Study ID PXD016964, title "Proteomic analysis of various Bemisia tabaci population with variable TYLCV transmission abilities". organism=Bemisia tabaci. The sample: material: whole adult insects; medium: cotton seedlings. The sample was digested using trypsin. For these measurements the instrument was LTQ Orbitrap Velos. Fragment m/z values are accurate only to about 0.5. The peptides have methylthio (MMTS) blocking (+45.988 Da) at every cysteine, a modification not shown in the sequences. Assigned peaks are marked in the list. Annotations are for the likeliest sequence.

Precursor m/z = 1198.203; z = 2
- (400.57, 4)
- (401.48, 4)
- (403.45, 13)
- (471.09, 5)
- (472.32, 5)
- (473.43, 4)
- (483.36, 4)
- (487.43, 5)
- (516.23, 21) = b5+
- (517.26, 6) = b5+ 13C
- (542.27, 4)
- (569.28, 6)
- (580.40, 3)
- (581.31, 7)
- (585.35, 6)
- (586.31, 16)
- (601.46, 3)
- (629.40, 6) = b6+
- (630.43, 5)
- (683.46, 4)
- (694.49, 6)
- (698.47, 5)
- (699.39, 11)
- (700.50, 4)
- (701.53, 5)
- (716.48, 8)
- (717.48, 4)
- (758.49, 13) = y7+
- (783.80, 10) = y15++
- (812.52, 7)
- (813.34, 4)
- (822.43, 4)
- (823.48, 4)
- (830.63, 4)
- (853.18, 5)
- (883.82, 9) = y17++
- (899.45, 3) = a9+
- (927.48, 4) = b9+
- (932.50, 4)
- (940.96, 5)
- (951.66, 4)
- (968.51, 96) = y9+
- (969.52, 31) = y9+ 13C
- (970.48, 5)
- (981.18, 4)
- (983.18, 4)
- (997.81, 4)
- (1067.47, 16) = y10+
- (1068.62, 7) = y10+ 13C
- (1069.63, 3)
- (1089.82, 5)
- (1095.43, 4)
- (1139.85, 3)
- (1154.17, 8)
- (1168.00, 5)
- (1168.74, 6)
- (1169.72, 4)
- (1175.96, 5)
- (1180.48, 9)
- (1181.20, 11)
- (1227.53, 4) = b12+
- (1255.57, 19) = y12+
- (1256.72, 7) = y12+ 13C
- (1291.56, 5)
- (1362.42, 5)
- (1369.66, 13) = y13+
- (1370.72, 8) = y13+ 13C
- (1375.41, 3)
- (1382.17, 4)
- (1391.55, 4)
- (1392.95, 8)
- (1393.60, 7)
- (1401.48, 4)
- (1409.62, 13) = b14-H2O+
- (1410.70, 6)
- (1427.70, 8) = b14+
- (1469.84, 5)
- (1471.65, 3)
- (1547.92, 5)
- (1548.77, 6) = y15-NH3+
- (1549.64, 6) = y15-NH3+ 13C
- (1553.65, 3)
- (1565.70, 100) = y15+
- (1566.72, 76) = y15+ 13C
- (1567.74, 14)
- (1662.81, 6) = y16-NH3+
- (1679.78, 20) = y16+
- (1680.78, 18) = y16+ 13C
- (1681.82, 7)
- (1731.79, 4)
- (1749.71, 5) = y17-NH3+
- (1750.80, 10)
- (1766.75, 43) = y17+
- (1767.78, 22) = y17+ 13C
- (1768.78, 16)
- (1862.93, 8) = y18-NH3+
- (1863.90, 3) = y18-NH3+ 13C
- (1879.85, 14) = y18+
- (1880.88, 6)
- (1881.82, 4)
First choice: AFIAIISNPVNSTVPIAAEVLKK
Certainty: 99%
Runners-up: none found
PTMs: none; Calculated mass: 2394.3886 Da; Intensity explained: 62%; Backbone bonds with an ion: 11 of 22; Observed mass: 2394.391 Da